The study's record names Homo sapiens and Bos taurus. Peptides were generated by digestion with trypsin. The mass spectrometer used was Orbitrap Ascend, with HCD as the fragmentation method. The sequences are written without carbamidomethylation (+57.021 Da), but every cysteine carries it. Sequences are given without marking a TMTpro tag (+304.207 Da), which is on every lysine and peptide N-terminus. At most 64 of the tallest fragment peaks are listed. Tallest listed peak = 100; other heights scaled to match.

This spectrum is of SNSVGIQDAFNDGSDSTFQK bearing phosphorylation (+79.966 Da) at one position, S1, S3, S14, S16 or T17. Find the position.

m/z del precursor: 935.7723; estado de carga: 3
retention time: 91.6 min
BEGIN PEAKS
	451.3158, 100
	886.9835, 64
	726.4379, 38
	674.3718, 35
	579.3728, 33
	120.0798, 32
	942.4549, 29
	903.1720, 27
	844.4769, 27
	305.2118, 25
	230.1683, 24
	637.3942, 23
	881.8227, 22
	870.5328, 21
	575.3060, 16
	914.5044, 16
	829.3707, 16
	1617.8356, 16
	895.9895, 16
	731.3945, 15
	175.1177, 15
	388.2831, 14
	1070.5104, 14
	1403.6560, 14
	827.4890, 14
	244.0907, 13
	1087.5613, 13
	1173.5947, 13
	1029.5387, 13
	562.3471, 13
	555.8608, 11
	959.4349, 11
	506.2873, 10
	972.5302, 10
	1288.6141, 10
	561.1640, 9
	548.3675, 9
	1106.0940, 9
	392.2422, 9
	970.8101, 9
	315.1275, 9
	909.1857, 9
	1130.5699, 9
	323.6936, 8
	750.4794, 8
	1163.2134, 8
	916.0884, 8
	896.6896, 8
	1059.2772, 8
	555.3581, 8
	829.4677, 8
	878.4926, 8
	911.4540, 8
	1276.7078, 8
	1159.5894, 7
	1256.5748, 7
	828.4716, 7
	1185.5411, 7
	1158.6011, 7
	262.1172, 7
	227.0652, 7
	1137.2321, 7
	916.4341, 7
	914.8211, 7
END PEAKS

Looking at b1 at 392.2422 and b2 at 506.2873, the match is with S3, not with S1. When tested against b5 at 829.3707, b6 at 942.4549 and b7 at 1070.5104, the placement at S3 holds and the placement at S14 does not. With the modification on S3 there is a fit to b5 at 829.3707, b6 at 942.4549 and b7 at 1070.5104; with it on S16 there is not. The modification is assigned to S3: SNS[Phospho]VGIQDAFNDGSDSTFQK.

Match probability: 0.99
Ions assigned:
m/z 120.0798: immonium F
m/z 244.0907: internal QD
m/z 262.1172: internal FN
m/z 305.2118: tag ion
m/z 315.1275: internal QDA
m/z 392.2422: b1
m/z 451.3158: y1
m/z 506.2873: b2
m/z 562.3471: y2-NH3
m/z 575.3060: b3-H3PO4
m/z 579.3728: y2
m/z 674.3718: b4-H3PO4
m/z 726.4379: y3
m/z 731.3945: b5-H3PO4
m/z 827.4890: y4
m/z 829.3707: b5
m/z 844.4769: b6-H3PO4
m/z 942.4549: b6
m/z 972.5302: b7-H3PO4
m/z 1029.5387: y6
m/z 1070.5104: b7
m/z 1087.5613: b8-H3PO4
m/z 1158.6011: b9-H3PO4
m/z 1173.5947: y8
m/z 1185.5411: b8
m/z 1256.5748: b9
m/z 1288.6141: y9
m/z 1403.6560: b10